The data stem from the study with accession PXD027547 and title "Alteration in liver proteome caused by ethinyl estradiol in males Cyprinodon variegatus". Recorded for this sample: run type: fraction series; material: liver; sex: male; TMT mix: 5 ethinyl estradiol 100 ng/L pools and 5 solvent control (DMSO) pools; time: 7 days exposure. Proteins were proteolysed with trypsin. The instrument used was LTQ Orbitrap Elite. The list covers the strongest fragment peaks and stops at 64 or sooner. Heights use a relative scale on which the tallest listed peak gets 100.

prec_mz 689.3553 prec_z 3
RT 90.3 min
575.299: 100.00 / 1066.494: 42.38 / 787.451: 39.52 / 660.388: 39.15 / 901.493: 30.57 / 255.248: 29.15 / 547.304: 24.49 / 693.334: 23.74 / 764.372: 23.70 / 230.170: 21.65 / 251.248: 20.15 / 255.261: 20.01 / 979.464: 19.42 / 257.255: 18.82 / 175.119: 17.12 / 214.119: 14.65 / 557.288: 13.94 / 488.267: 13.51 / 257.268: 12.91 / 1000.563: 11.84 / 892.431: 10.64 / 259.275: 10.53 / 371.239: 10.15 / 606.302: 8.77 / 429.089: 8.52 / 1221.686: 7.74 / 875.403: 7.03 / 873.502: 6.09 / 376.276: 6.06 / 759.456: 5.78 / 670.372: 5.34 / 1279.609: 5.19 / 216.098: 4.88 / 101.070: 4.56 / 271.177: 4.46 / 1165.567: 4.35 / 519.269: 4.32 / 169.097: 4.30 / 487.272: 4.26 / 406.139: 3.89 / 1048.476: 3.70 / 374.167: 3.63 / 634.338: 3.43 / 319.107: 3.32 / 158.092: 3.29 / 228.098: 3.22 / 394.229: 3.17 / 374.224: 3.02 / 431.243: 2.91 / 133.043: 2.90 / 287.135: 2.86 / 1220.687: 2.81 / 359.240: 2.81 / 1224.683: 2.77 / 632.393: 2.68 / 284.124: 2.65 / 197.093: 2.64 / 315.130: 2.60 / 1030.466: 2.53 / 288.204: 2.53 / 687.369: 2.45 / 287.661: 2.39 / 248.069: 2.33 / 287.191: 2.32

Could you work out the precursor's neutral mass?
2065.044 Da; that is (m/z − 1.00728) times 3.

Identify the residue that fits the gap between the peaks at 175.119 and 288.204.
The gap amounts to 113.085; the matching residue is leucine or isoleucine (L/I) at residue mass 113.084.

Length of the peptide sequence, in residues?
Peptide length = 19 residues.

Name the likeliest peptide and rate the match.
(tmt)-GSGGSIVNVSSQASSC(cam)ALR
Chance of being right: 99%

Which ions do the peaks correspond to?
y1 +R (175.12), y2 +L (288.20), y3 +A (359.24), y4 +C(cam) (519.27), y5 +S (606.30), y6 +S (693.33), y7 +A (764.37), y8 +Q (892.43), y9 +S (979.46), y10 +S (1066.49), y11 +V (1165.57), y12 +N (1279.61), b1 +(tmt)-G (287.19), b2 +S (374.22), b3 +G (431.24), b4 +G (488.27), b5 +S (575.30), b7 +IV (787.45), b8 +N (901.49), b9 +V (1000.56), y1-NH3 (158.09), y2-NH3 (271.18), y8-NH3 (875.40), y10-H2O (1048.48), b5-H2O (557.29), b6-H2O (670.37), a5 (547.30), a7 (759.46), a8 (873.50), VN internal (214.12), SQ internal (216.10), SC(cam) internal (248.07), SQA internal (287.14), SC(cam)A internal (319.11), SSQA internal (374.17), ASSC(cam) internal (406.14), imm(Q) (101.07), imm(C(cam)) (133.04), tag ion (230.17)